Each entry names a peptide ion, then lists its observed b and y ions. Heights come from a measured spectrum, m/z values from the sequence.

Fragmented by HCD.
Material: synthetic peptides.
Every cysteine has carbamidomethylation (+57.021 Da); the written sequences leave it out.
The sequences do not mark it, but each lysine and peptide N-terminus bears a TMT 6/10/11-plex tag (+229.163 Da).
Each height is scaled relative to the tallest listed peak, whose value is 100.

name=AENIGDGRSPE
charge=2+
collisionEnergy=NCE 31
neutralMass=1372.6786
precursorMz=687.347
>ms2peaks
245.113 ; intensité 20 [y2]
301.207 ; intensité 12 [b1]
332.145 ; intensité 6 [y3]
430.250 ; intensité 10 [b2]
521.778 ; intensité 37 [b8++]
544.293 ; intensité 11 [b3]
545.268 ; intensité 88 [y5]
565.294 ; intensité 26 [b9++]
613.820 ; intensité 8 [b10++]
657.377 ; intensité 11 [b4]
714.398 ; intensité 8 [b5]
717.316 ; intensité 10 [y7]
829.425 ; intensité 100 [b6]
886.447 ; intensité 9 [b7]
944.443 ; intensité 14 [y9]
1073.486 ; intensité 11 [y10]

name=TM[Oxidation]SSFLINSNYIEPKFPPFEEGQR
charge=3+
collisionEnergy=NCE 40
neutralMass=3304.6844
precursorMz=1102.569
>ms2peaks
175.119 ; intensité 24 [y1]
245.124 ; intensité 5 [y4++]
331.218 ; intensité 19 [b1]
360.199 ; intensité 34 [y3]
478.253 ; intensité 4 [b2]
489.242 ; intensité 23 [y4]
565.285 ; intensité 3 [b3]
618.284 ; intensité 7 [y5]
652.317 ; intensité 8 [b4]
765.353 ; intensité 5 [y6]
780.922 ; intensité 52 [y11++]
799.386 ; intensité 33 [b5]
845.444 ; intensité 8 [y12++]
862.405 ; intensité 18 [y7]
901.986 ; intensité 3 [y13++]
912.470 ; intensité 33 [b6]
959.458 ; intensité 100 [y8]
983.517 ; intensité 4 [y14++]
1025.554 ; intensité 15 [b7]
1040.539 ; intensité 2 [y15++]
1106.526 ; intensité 29 [y9]
1139.597 ; intensité 5 [b8]
1340.672 ; intensité 5 [b10]
1463.784 ; intensité 5 [y10]
1560.837 ; intensité 27 [y11]
1689.880 ; intensité 7 [y12]
1802.964 ; intensité 3 [y13]

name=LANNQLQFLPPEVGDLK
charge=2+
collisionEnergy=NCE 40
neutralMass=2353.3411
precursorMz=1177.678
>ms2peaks
343.254 ; intensité 30 [b1]
376.276 ; intensité 38 [y1]
414.291 ; intensité 21 [b2]
489.360 ; intensité 79 [y2]
528.334 ; intensité 20 [b3]
542.316 ; intensité 4 [y8++]
604.387 ; intensité 8 [y3]
642.377 ; intensité 25 [b4]
661.408 ; intensité 26 [y4]
760.477 ; intensité 19 [y5]
770.436 ; intensité 52 [b5]
883.520 ; intensité 32 [b6]
889.519 ; intensité 7 [y6]
986.572 ; intensité 24 [y7]
1011.578 ; intensité 57 [b7]
1083.625 ; intensité 100 [y8]
1158.647 ; intensité 41 [b8]
1196.709 ; intensité 8 [y9]
1271.731 ; intensité 23 [b9]
1343.777 ; intensité 5 [y10]
1471.836 ; intensité 2 [y11]

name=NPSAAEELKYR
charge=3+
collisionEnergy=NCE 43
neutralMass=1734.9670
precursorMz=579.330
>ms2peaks
175.119 ; intensité 55 [y1]
338.182 ; intensité 11 [y2]
344.213 ; intensité 100 [b1]
348.224 ; intensité 4 [y3++]
404.766 ; intensité 24 [y4++]
441.266 ; intensité 4 [b2]
469.287 ; intensité 18 [y5++]
528.298 ; intensité 16 [b3]
533.808 ; intensité 3 [y6++]
569.327 ; intensité 4 [y7++]
599.335 ; intensité 27 [b4]
604.845 ; intensité 6 [y8++]
648.361 ; intensité 8 [y9++]
670.372 ; intensité 18 [b5]
695.440 ; intensité 4 [y3]
696.888 ; intensité 52 [y10++]
699.903 ; intensité 6 [b9++]
781.435 ; intensité 8 [b10++]
799.415 ; intensité 12 [b6]
808.524 ; intensité 4 [y4]
928.457 ; intensité 9 [b7]
937.567 ; intensité 5 [y5]
1041.541 ; intensité 3 [b8]
1066.609 ; intensité 5 [y6]
1137.646 ; intensité 6 [y7]
1208.684 ; intensité 5 [y8]
1295.716 ; intensité 4 [y9]
1392.768 ; intensité 3 [y10]

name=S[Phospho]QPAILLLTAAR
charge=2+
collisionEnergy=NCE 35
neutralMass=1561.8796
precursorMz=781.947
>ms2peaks
175.119 ; intensité 36 [y1]
246.156 ; intensité 5 [y2]
397.169 ; intensité 49 [b1]
418.241 ; intensité 11 [y4]
519.837 ; intensité 3 [y10++]
525.227 ; intensité 10 [b2]
531.325 ; intensité 11 [y5]
644.409 ; intensité 16 [y6]
693.317 ; intensité 10 [b4]
757.493 ; intensité 23 [y7]
806.401 ; intensité 17 [b5]
870.577 ; intensité 10 [y8]
919.485 ; intensité 14 [b6]
941.614 ; intensité 7 [y9]
1032.569 ; intensité 9 [b7]
1038.667 ; intensité 100 [y10]
1145.653 ; intensité 4 [b8]
1166.726 ; intensité 46 [y11]

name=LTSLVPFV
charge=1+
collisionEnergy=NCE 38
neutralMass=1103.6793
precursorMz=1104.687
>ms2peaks
265.155 ; intensité 4 [y2]
343.254 ; intensité 25 [b1]
362.207 ; intensité 4 [y3]
444.302 ; intensité 25 [b2]
531.334 ; intensité 100 [b3]
644.418 ; intensité 63 [b4]
743.486 ; intensité 13 [b5]